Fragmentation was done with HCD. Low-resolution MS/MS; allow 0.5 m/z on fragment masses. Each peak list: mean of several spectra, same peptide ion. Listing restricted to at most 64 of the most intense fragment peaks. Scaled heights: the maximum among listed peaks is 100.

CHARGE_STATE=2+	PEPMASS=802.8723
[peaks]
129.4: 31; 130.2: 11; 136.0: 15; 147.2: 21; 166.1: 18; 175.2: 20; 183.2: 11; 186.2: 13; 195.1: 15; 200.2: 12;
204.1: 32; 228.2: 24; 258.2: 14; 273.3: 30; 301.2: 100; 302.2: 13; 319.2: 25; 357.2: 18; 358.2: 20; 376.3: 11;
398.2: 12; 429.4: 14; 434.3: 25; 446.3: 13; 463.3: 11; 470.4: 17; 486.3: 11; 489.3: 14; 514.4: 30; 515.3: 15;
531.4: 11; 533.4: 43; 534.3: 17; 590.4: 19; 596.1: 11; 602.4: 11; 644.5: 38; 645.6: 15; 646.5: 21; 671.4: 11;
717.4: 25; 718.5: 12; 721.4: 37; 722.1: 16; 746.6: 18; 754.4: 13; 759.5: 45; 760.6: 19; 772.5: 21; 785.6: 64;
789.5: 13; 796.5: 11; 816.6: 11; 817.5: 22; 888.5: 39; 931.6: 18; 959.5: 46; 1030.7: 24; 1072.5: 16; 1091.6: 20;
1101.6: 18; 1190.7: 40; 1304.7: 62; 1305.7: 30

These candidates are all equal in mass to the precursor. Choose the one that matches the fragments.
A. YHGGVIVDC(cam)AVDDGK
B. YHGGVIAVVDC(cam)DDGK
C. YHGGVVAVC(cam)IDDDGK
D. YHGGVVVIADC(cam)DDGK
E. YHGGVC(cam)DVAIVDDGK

E.

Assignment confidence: firm
Matched peaks: y1 = 147.2, y2-H2O = 186.2, y2 = 204.1, a2 = 273.3, b2 = 301.2, y3 = 319.2, b3 = 358.2, y4 = 434.3, a5 = 486.3, b5 = 514.4, y5 = 533.4, y5 iso1 = 534.3, y11++ = 596.1, y6 = 646.5, y7 = 717.4, y7 iso1 = 718.5, y14++ = 721.4, b7 = 789.5, y8 = 816.6, b8 = 888.5, y9 = 931.6, b9 = 959.5, b10 = 1072.5, y10 = 1091.6, y11 = 1190.7, y13 = 1304.7, y13 iso1 = 1305.7